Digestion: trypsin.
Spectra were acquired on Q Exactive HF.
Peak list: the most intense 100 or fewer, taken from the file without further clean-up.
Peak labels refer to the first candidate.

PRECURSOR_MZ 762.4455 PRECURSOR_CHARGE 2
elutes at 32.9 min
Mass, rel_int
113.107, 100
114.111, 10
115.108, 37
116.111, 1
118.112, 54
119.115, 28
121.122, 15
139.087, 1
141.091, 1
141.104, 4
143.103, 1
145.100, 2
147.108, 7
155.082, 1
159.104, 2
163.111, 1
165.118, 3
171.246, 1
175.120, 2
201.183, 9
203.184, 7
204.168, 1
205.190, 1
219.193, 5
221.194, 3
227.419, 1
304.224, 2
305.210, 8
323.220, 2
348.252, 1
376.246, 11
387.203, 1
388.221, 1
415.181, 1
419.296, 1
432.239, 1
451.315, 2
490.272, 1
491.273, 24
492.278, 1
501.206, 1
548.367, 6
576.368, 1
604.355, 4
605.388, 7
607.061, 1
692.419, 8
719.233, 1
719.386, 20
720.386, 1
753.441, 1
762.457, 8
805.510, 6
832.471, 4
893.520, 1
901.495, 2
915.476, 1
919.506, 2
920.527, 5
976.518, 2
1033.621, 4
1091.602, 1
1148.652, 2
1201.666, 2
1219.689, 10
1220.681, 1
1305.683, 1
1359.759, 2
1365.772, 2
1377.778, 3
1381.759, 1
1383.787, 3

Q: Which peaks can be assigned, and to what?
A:
451.315  y1
548.367  y2
605.388  y3
692.419  y4
805.510  y5
920.527  y6
1033.621  y7
1148.652  y8
376.246  b1
491.273  b2
604.355  b3
719.386  b4
832.471  b5
919.506  b6
976.518  b7
901.495  b6-H2O
348.252  a1
576.368  a3
753.441  p-H2O 2+
155.082  internal GP
305.210  intact tag
113.107  reporter
114.111  reporter
115.108  reporter
116.111  reporter
118.112  reporter
119.115  reporter
121.122  reporter
492.278  b2 isotope
720.386  b4 isotope

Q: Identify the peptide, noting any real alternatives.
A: [+304.2054]-ADIDISGPK[+304.2054]
Confidence in the match: 0.99

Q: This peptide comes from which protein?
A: AHNAK nucleoprotein (AHNAK, A0A452EQJ4), residues 1207 to 1215 (not unique: other genes encoding it, 1).

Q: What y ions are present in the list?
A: y1, y2, y3, y4, y5, y6, y7 and y8.

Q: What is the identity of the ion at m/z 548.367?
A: It is y2 at m/z 548.367: the last 2 residues (PK), charge 1+.

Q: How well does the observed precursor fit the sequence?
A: From the calculated m/z, 762.4481, an error of -3.4 ppm follows.